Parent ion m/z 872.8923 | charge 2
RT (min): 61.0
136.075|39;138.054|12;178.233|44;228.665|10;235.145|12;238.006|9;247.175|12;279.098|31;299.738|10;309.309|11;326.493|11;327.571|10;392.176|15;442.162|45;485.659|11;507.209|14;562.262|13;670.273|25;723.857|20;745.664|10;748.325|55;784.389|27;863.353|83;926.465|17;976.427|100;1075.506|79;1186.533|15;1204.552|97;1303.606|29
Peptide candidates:
* YDYVEVIDGENESGR, 0.99
Modifications: none
Chemical formula: C74H109N19O30
Monoisotopic mass: 1743.7588 Da
Precursor error: +6.5 ppm
Bonds covered: 8 of 14
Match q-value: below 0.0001
Marked peaks: imm(Y) = 136.075 | b2 = 279.098 | b3 = 442.162 | DYVE internal = 507.209 | y5 = 562.262 | b5 = 670.273 | y7 = 748.325 | y8 = 863.353 | y9 = 976.427 | y10 = 1075.506 | y11-H2O = 1186.533 | y11 = 1204.552 | y12 = 1303.606

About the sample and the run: Proteins were proteolysed with trypsin. Measured on Orbitrap Fusion Lumos (HCD).